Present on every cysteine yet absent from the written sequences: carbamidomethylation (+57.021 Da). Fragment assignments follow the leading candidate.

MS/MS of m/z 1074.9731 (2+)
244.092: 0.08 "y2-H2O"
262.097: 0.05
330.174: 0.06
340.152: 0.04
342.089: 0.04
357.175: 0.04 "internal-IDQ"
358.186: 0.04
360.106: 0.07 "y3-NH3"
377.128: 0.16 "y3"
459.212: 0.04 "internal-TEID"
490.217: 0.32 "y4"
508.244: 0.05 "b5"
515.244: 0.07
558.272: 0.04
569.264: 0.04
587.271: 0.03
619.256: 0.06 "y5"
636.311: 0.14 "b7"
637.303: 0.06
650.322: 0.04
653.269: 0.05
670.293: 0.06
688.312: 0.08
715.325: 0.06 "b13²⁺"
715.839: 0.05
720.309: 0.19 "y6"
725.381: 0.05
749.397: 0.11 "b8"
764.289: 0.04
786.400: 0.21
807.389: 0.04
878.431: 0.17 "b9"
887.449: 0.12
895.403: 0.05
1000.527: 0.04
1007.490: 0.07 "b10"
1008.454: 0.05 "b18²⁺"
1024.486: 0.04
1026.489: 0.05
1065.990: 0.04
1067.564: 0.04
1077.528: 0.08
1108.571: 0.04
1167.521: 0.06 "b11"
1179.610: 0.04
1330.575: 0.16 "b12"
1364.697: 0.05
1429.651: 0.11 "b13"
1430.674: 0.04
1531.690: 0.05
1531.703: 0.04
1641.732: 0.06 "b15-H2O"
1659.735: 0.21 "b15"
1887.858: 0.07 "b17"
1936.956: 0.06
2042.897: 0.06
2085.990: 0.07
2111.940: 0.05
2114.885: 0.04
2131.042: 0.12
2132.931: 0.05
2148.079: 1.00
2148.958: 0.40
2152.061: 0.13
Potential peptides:
- VHSPSGALEECYVTEIDQD (confidence 99%)
Chemical formula: C90H137N23O36S
Calculated monoisotopic mass: 2147.9317 Da
Error: -0.0 ppm
Source protein: Filamin-A (FLNA, P21333)
Protein's organism: Homo sapiens
Precursor neutral mass: 2147.932 Da
Peptide ends: one end was not made by the enzyme
Residues the ladder does not order: V1-S5, G6-A7

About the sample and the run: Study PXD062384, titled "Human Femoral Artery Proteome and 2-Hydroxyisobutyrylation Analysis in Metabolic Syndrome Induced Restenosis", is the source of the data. Sample source (organism): Homo sapiens. The digestion used trypsin. The instrument was timsTOF Pro. These are deconvoluted peaks, so an ion of higher charge, the precursor included, can appear at its 1+ m/z.